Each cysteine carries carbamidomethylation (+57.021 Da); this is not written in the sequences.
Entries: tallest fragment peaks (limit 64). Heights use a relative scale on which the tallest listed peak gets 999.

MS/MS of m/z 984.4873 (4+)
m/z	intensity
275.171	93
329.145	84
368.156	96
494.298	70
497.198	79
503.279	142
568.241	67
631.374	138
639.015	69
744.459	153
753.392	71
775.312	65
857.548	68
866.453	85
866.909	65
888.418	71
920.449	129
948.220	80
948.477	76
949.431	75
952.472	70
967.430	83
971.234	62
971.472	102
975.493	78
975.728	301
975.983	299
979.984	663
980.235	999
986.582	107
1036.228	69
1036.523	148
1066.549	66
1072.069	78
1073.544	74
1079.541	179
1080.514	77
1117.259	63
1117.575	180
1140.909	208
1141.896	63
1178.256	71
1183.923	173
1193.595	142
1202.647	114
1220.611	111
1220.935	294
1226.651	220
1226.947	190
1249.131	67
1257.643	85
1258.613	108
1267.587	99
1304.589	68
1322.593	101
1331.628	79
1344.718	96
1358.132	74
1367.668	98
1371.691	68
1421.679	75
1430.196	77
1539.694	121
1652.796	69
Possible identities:
1) EQQEAIEHIDEVQNEIDRLN(deam)EQASEEILKVEQK (confidence 75%)
2) EQQEAIEHIDEVQN(deam)EIDRLNEQASEEILKVEQK (confidence 10%)
3) EQQEAIEHIDEVQNEIDRLNEQ(deam)ASEEILKVEQK (confidence 5%)
Positional isomers that this scan does not fully resolve.
Precursor neutral mass: 3933.920 Da
Fragment ions for the leading candidate: y_2 275.17; QEA internal 329.15; b_3-H2O 368.16; b_4-H2O 497.20; y_4 503.28; b_5-H2O 568.24; y_5 631.37; y_16+++ 639.02; y_6 744.46; y_7 857.55; p-H2O++++ 979.98; p-NH3++++ 980.24; y_8 986.58; y_26+++ 1036.52; y_18++ 1072.07; y_27+++ 1079.54; b_18-NH3++ 1080.51; y_29+++ 1140.91; y_30+++ 1183.92; y_20++ 1193.60; y_10 1202.65; b_31+++ 1220.94; y_21-NH3++ 1249.13; y_21++ 1257.64; b_21++ 1267.59; b_11-H2O 1304.59; b_11 1322.59; b_22++ 1331.63; b_23-H2O++ 1358.13; y_23++ 1371.69; b_12 1421.68; b_26++ 1539.69; b_28++ 1652.80

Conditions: The sample was taken from Cricetulus griseus. The sample: strain: CHO-K1 (monoclonal antibody producing); material: cells; medium: SFM-II; treatment: 37 °C (no shift). The digest was prepared with trypsin. Mass spectrometer: Orbitrap Eclipse. Fragmentation method: HCD.